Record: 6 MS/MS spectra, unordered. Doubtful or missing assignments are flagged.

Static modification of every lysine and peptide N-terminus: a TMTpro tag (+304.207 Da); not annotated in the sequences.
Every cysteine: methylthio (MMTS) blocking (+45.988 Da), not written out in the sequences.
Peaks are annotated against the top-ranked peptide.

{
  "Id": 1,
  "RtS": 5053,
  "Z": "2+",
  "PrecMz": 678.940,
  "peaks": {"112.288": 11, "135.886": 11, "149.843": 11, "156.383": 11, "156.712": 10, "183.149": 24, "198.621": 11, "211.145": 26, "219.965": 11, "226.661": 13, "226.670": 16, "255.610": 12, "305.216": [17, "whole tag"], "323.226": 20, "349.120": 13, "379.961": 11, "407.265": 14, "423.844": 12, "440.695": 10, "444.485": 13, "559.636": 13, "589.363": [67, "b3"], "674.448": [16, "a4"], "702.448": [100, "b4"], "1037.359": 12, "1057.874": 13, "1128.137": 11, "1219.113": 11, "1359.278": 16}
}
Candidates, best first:
1. NLGIPIITVL, very low, 25%

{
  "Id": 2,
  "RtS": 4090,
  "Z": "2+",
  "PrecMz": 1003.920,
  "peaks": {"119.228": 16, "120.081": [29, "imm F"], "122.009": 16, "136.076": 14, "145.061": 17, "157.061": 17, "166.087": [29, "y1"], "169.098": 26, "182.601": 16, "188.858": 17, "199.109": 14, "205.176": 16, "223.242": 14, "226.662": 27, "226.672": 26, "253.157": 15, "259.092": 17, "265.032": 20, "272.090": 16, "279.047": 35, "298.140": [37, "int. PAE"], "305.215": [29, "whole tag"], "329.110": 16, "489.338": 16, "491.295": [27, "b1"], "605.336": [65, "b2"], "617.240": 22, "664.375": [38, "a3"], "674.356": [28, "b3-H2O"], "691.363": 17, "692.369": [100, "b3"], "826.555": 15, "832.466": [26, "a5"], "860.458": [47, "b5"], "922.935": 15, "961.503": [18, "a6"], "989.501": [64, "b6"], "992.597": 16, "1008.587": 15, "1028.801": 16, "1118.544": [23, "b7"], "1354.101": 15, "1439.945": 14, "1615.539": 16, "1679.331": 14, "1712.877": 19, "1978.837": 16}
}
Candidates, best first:
1. WNSPAEEGSSDCEVF, high, 99%
Monoisotopic mass: 2005.8358 Da

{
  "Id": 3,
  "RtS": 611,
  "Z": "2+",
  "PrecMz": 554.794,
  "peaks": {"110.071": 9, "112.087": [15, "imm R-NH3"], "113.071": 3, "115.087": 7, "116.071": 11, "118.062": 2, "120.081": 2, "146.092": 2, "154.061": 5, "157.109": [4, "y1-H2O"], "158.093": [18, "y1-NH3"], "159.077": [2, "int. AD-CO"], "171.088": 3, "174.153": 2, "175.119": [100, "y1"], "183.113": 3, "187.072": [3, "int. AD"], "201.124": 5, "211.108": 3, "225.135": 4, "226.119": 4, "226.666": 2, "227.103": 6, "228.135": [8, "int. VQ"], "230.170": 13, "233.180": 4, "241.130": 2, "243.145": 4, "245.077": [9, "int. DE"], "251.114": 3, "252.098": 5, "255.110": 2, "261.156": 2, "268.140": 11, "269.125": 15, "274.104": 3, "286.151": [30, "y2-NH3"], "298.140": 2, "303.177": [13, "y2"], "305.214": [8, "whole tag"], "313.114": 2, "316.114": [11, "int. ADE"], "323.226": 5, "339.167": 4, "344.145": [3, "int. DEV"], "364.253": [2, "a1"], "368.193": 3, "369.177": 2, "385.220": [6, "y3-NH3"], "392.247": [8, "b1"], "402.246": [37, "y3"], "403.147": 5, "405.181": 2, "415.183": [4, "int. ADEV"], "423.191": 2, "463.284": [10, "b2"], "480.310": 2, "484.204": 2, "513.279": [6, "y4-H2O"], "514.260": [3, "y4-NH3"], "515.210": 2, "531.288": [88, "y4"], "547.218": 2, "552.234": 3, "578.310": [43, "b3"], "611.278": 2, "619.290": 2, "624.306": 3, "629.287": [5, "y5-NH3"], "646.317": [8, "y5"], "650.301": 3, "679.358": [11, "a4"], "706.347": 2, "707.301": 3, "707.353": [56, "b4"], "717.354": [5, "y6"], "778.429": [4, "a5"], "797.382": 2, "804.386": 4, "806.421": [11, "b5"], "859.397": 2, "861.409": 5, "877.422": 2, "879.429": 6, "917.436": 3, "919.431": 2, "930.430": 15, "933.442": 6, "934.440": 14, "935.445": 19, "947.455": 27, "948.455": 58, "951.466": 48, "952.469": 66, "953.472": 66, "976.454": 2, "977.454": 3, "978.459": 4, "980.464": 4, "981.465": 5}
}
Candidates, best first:
1. SADEVQR, high, 99%
Monoisotopic mass: 1107.5845 Da

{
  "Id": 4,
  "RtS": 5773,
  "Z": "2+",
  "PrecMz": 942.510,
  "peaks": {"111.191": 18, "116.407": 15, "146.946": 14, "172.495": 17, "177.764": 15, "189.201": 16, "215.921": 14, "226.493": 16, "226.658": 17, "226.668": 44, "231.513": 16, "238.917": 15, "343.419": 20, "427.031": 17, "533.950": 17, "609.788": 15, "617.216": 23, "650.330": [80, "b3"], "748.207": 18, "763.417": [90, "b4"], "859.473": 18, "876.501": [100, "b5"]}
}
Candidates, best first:
1. ETDLLLDDSLVSIF, low, 60%

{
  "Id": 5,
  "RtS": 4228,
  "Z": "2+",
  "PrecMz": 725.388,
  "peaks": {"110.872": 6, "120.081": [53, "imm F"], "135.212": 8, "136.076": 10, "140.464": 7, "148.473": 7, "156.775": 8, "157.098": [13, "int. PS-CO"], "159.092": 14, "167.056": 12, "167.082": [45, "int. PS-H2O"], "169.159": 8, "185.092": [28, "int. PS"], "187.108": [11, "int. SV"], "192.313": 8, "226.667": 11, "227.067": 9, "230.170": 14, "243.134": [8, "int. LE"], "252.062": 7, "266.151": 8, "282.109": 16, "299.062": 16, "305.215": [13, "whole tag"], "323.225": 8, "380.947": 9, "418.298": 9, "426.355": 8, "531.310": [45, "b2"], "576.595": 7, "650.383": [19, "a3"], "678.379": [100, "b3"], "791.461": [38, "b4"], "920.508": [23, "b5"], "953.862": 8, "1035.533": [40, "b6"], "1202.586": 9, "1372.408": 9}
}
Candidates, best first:
1. PEFLEDPSVL, high, 98%
Monoisotopic mass: 1448.7724 Da

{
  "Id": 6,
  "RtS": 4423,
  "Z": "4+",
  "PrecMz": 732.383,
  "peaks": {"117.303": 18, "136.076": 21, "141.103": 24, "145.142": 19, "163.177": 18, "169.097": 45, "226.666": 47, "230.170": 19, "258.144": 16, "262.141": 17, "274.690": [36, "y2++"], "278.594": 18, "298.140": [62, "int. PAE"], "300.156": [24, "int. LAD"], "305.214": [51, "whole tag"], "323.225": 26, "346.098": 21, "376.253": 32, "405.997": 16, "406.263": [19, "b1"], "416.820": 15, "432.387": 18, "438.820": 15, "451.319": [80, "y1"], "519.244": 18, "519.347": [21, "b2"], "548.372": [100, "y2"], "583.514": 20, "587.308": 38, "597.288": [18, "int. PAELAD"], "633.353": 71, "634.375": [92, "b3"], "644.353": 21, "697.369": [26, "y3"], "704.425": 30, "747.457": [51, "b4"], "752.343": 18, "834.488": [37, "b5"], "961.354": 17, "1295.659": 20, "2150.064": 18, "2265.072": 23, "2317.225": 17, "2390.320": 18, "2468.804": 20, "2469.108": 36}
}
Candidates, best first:
1. TLDLSNNQLSEIPAELADCPK isolated at M+1, fairly high, 85%
Monoisotopic mass: 2924.5120 Da

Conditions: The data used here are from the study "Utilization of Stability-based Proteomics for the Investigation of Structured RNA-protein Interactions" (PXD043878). The origin of the sample is Homo sapiens. Proteins were proteolysed with trypsin. Instrument = Orbitrap Exploris 480; fragmentation = HCD.